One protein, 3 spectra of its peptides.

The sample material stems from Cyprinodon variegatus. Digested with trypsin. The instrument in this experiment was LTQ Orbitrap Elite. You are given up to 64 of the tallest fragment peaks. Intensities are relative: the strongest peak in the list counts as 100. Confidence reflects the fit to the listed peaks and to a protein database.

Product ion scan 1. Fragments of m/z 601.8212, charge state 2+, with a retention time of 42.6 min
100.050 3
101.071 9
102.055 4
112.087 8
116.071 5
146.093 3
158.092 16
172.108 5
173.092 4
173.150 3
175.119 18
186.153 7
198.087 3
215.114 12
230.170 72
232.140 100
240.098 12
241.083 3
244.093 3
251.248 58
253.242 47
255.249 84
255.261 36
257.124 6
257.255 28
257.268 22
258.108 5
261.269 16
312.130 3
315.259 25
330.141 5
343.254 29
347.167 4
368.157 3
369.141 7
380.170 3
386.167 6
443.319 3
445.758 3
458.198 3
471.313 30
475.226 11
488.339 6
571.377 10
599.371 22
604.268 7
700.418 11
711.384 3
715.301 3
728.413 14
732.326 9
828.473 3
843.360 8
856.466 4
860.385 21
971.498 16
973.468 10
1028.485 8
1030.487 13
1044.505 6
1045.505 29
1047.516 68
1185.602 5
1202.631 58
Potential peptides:
1. [TMT6plex]-IQQEQDGR (prob. 0.99)
Peak annotations:
- y1, 175.119
- y2, 232.140
- y3, 347.167
- y4, 475.226
- y5, 604.268
- y6, 732.326
- y7, 860.385
- b1, 343.254
- b2, 471.313
- b3, 599.371
- b4, 728.413
- b5, 856.466
- b6, 971.498
- y1-NH3, 158.092
- y2-NH3, 215.114
- y3-NH3, 330.141
- y4-NH3, 458.198
- y6-NH3, 715.301
- y7-NH3, 843.360
- b4-NH3, 711.384
- a1, 315.259
- a2, 443.319
- a3, 571.377
- a4, 700.418
- a5, 828.473
- p, 1202.631
- internal QQE-H2O, 368.157
- internal QQE, 386.167
- imm. Q, 101.071
- imm. E, 102.055
- imm. R-NH3, 112.087
- intact tag, 230.170

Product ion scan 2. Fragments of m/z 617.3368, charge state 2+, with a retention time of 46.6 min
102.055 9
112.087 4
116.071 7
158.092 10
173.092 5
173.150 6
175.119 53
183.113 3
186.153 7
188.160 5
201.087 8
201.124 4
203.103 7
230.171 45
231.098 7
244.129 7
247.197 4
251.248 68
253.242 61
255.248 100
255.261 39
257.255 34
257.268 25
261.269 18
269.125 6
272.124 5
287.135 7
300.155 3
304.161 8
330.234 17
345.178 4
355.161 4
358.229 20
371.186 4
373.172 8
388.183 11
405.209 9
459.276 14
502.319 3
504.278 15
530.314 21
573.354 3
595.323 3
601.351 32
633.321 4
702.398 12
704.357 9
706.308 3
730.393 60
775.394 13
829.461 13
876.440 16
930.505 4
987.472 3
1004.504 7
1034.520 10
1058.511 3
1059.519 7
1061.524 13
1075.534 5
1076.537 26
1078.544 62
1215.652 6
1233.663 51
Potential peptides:
1. [TMT6plex]-QTAAEVTER (prob. 0.99)
Peak annotations:
- y1, 175.119
- y2, 304.161
- y3, 405.209
- y4, 504.278
- y5, 633.321
- y6, 704.357
- y7, 775.394
- y8, 876.440
- b1, 358.229
- b2, 459.276
- b3, 530.314
- b4, 601.351
- b5, 730.393
- b6, 829.461
- b7, 930.505
- y1-NH3, 158.092
- y2-NH3, 287.135
- y3-NH3, 388.183
- y4-NH3^2+, 244.129
- a1, 330.234
- a3, 502.319
- a4, 573.354
- a5, 702.398
- p, 1233.663
- internal AAE, 272.124
- internal AEV, 300.155
- internal TAAE, 373.172
- imm. E, 102.055
- imm. R-NH3, 112.087
- intact tag, 230.171

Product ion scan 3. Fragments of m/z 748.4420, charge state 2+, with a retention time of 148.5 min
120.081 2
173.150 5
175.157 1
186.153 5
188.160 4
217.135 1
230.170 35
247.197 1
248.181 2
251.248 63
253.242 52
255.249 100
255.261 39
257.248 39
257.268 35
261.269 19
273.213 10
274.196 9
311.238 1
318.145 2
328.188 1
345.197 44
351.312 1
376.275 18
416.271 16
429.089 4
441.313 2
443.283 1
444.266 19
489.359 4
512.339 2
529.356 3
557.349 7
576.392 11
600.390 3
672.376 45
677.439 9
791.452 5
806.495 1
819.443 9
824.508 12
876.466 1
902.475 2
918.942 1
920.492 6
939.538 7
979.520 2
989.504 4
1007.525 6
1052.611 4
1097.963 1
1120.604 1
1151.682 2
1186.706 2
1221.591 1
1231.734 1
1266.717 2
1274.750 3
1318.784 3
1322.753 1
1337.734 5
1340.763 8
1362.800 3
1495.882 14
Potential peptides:
1. [TMT6plex]-DVLDFTSLK[TMT6plex] (prob. 0.99)
Peak annotations:
- y1, 376.275
- y2, 489.359
- y3, 576.392
- y4, 677.439
- y5, 824.508
- y6, 939.538
- y7, 1052.611
- y8, 1151.682
- b1, 345.197
- b2, 444.266
- b3, 557.349
- b4, 672.376
- b5, 819.443
- b6, 920.492
- b7, 1007.525
- b8, 1120.604
- y5-H2O, 806.495
- b6-H2O, 902.475
- b7-H2O, 989.504
- a2, 416.271
- a3, 529.356
- a5, 791.452
- p, 1495.882
- internal VLD, 328.188
- imm. F, 120.081
- intact tag, 230.170

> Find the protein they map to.
Dehydrogenase/reductase (SDR family) member 1 (A0A3Q2CI36).

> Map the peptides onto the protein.
QTAAEVTER (44-52), IQQEQDGR (76-83), DVLDFTSLK (254-262).

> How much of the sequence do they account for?
Sequence coverage is 9% (26 of 296 residues).